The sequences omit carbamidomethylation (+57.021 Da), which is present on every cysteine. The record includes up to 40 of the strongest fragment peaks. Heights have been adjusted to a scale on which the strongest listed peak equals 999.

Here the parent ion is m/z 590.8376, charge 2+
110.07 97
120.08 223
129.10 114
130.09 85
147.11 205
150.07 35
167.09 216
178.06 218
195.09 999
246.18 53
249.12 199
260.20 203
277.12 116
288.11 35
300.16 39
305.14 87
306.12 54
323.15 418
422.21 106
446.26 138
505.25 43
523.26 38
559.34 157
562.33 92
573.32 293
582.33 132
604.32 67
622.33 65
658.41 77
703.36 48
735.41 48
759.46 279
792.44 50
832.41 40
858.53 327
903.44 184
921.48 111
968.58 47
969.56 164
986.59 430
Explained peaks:
y1 +K: 147.11
y2 +I: 260.20
y4 +GE: 446.26
y5 +L: 559.34
y6 +V: 658.41
y7 +T: 759.46
y8 +V: 858.53
y9 +Q: 986.59
y10^2 +H: 562.33
b2 +GH: 195.09
b3 +Q: 323.15
b4 +V: 422.21
b5 +T: 523.26
b6 +V: 622.33
b7 +L: 735.41
b8 +G: 792.44
b9 +E: 921.48
y1-H2O: 129.10
y1-NH3: 130.09
y9-H2O: 968.58
y9-NH3: 969.56
b3-H2O: 305.14
b3-NH3: 306.12
b5-H2O: 505.25
b6-H2O: 604.32
a2: 167.09
p-NH3^2: 582.33
internal LGE: 300.16
immonium H: 110.07
Top candidate: GHQVTVLGEIK (99%)
PTMs: none
Calculated mass: 1179.6612 Da
Precursor mass error: -0.4 ppm
Matched intensity: 77%
Bonds covered: 10 of 10
Residues the ladder does not order: none

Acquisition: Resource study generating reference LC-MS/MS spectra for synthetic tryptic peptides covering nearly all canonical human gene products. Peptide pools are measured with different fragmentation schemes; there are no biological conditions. Recorded for this sample: run type: standard. The technique used to fragment the peptides was HCD. Sample: chemically synthesised peptides.